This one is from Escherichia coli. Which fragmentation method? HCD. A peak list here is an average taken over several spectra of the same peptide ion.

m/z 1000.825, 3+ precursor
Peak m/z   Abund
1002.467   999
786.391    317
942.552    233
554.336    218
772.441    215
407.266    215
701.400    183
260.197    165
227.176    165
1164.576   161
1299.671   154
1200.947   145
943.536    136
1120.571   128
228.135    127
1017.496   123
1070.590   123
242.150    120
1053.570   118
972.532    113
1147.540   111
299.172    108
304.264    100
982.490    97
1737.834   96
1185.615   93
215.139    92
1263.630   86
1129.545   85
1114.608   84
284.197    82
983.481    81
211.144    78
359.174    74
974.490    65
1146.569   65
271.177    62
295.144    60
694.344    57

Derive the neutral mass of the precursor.
Take the m/z, subtract 1.00728, multiply what remains by 3, and you get 2999.453 Da.

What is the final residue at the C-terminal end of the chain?
Lysine, written K.

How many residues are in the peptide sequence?
27 residues in total.

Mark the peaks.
{"227.176": "b2", "242.150": "GLA internal", "260.197": "y2", "284.197": "b3", "295.144": "FF internal", "299.172": "QGL internal", "407.266": "y3", "554.336": "y4", "701.400": "y5", "772.441": "y6", "942.552": "y8", "983.481": "y17-H2O^2", "1017.496": "b10", "1053.570": "y9-NH3", "1070.590": "y9", "1146.569": "b11-H2O", "1147.540": "b11-NH3", "1164.576": "b11", "1185.615": "y10", "1263.630": "b12", "1299.671": "y11", "1737.834": "y15"}

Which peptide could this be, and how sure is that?
* LLGFANEGTNFVFGSM(ox)NDQGLAFFFLK - 99%

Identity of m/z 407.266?
It is y3 at m/z 407.266: the last 3 residues (FLK), charge 1+.

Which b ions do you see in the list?
b2, b3, b10, b11 and b12.

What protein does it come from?
Nucleoside permease NupC (nupC, P0AFF2), residues 67 to 93.